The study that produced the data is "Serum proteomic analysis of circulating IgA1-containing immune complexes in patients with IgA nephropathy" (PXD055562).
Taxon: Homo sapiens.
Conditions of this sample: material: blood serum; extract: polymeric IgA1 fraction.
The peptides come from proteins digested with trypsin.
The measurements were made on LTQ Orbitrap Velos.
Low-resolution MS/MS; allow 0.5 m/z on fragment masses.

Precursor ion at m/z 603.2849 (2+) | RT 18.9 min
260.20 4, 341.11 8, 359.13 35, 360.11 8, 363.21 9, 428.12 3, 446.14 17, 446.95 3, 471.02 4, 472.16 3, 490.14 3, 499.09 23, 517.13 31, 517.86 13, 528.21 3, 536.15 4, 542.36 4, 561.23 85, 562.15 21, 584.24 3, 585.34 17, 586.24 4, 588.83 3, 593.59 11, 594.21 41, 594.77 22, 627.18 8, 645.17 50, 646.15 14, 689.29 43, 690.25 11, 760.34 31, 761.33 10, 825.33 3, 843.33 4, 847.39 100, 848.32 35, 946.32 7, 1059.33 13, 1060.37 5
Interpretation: DGWSAQPTCIK (confidence 0.99)
PTMs: none | Chemical formula: C52H80N14O17S | Precursor error: +0.5 ppm | Explained intensity: 87% | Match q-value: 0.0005 | Taxon: Homo sapiens
Fragment matches:
260.20 4 y2+, 341.11 8 b3-H2O+, 359.13 35 b3+, 360.11 8 b3+ iso1, 363.21 9 y3+, 428.12 3 b4-H2O+, 446.14 17 b4+, 446.95 3 b4+ iso1, 471.02 4 ?, 472.16 3 ?, 490.14 3 ?, 499.09 23 b5-H2O+, 517.13 31 b5+, 517.86 13 ?, 528.21 3 ?, 536.15 4 ?, 542.36 4 ?, 561.23 85 y5+, 562.15 21 y5+ iso1, 584.24 3 ?, 585.34 17 ?, 586.24 4 ?, 588.83 3 ?, 593.59 11 ?, 594.21 41 precursor-H2O++, 594.77 22 ?, 627.18 8 b6-H2O+, 645.17 50 b6+, 646.15 14 b6+ iso1, 689.29 43 y6+, 690.25 11 y6+ iso1, 760.34 31 y7+, 761.33 10 y7+ iso1, 825.33 3 b8-H2O+, 843.33 4 b8+, 847.39 100 y8+, 848.32 35 y8+ iso1, 946.32 7 b9+, 1059.33 13 b10+, 1060.37 5 b10+ iso1